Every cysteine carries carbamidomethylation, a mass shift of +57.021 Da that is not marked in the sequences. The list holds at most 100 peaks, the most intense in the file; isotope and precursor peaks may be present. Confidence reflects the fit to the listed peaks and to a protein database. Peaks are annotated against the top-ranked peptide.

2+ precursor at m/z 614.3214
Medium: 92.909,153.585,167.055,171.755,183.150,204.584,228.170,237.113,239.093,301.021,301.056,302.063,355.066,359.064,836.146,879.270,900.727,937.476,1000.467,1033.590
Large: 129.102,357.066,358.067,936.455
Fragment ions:
y9: 1000.467
b2: 228.170
y1-H2O: 129.102
Candidate: KVTVSQM[+15.9949]GSFK (prob. 60%); or something unlisted (prob. 40%)

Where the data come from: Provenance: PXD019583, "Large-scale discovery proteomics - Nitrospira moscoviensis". Material from Nitrospira moscoviensis was analysed. Cleaved with trypsin. Recorded on Q Exactive.